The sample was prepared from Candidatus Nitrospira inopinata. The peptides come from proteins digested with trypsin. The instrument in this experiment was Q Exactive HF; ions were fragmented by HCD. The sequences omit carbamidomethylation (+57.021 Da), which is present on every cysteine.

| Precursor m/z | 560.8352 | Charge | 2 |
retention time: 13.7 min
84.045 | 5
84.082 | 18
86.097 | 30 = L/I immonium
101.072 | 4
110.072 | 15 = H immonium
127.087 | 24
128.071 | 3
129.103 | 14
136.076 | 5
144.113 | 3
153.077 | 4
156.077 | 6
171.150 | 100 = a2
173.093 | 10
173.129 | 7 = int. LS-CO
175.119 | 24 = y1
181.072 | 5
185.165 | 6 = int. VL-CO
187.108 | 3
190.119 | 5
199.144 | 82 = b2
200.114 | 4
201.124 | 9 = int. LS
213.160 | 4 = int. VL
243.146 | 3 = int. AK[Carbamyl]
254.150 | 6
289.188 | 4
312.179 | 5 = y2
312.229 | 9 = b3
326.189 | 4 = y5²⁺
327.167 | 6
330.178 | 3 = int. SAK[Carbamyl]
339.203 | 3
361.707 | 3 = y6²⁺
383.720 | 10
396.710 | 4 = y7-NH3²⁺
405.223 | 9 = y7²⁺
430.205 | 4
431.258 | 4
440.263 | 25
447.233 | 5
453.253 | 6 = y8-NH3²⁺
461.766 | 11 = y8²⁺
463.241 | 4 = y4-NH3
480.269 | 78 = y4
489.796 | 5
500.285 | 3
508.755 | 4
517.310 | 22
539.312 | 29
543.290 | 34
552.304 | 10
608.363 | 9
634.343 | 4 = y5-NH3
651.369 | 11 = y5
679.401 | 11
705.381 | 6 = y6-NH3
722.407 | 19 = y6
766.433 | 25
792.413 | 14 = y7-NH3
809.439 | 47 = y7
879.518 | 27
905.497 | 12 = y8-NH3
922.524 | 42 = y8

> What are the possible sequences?
VVLSAK[Carbamyl]PAHR (prob. 90%)

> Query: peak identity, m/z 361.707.
m/z 361.707, ion y6²⁺, the last 6 residues (AKPAHR), charge 2+.

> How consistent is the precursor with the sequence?
The calculated m/z equals 560.8329; accordingly, the error equals +4.1 ppm.

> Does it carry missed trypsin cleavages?
No, none.

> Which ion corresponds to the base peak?
The identity of the m/z 171.150 peak is a2: the first 2 residues (VV), charge 1+, minus CO.